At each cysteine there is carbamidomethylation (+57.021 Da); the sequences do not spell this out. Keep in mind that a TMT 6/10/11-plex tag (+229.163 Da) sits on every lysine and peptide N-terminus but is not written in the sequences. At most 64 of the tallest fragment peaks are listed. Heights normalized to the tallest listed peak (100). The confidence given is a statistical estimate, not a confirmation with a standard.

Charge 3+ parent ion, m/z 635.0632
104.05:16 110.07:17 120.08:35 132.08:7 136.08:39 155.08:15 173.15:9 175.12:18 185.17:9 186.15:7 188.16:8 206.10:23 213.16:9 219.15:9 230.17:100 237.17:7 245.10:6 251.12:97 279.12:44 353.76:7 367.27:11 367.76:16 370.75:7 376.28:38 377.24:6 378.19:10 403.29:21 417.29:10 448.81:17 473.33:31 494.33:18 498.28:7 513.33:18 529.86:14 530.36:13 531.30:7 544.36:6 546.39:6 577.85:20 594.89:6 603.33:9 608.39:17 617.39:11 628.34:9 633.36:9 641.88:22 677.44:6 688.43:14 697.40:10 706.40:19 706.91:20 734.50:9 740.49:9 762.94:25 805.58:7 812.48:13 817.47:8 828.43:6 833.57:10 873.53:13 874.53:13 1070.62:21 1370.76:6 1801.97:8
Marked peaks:
- 376.28: y1 +K
- 473.33: y2 +P
- 237.17: y2++
- 530.36: y3 +G
- 617.39: y4 +S
- 688.43: y5 +A
- 817.47: y6 +E
- 1070.62: y9 +PGV
- 377.24: b1 +F
- 734.50: b2 +K
- 367.76: b2++
- 833.57: b3 +V
- 417.29: b3++
- 494.33: b5++ +PG
- 608.39: b7++ +VE
- 513.33: y3-NH3
- 805.58: a3
- 120.08: Imm-F
- 230.17: cleaved tag
What it could be:
- FKVPGVEASGPK (secure)
Mods: only the fixed ones
Elemental formula: C80[13C]12H150N17[15N]3O22
Mass error: +6.9 ppm
Backbone bonds with an ion: 10 of 11
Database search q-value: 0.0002
Protein match: AHNAK nucleoprotein (Ahnak, E9Q616)
Position in protein: 4923-4934

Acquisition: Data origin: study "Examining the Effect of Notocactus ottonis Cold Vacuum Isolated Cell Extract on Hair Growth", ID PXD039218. Sample conditions: organism: Mus musculus; material: skin; treatment: vehicle (propylene glycol, ethanol, water); time: 1 week; fraction: 4. Protease for the digest: trypsin. Instrument: Q Exactive, HCD.